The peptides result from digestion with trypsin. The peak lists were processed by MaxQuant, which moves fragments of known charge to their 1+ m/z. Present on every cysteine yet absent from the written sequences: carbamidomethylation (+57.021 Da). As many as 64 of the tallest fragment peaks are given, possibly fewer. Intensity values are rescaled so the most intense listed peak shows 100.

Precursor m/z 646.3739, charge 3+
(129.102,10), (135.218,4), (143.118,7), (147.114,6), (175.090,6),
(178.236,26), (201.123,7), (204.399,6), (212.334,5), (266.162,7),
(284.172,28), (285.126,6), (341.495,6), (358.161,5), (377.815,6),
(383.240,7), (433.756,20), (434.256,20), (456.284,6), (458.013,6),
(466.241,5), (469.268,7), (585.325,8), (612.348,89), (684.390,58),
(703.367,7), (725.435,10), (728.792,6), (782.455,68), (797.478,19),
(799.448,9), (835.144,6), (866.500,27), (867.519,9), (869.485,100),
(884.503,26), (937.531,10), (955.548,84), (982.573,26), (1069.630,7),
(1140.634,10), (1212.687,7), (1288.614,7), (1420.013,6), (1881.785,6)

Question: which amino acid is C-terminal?
Lysine (K)

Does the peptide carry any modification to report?
No, there is none to report.

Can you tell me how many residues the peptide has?
The peptide has 19 residues.

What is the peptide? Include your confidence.
KVDLEVISALSGLGATVHK, 99%

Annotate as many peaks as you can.
y1-H2O: 129.10
y1: 147.11
internal IS: 201.12
y2-H2O: 266.16
y2: 284.17
internal DLE: 358.16
y3: 383.24
b8-H2O 2+: 433.76
b8-H2O 2+ isotope: 434.26
b4: 456.28
b9-H2O 2+: 469.27
b5: 585.33
y6: 612.35
b6: 684.39
y7: 725.44
y8: 782.46
b7: 797.48
b8-H2O: 866.50
y9: 869.49
b8: 884.50
b9-H2O: 937.53
b9: 955.55
y10: 982.57
y12: 1140.63
b12: 1212.69

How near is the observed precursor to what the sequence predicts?
Since the calculated m/z is 646.3737, the error works out to +0.3 ppm.

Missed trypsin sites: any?
Number missed: 1, directly after K1.

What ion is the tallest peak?
At m/z 869.485 the ion is y9, which denotes the last 9 residues (SGLGATVHK), charge 1+.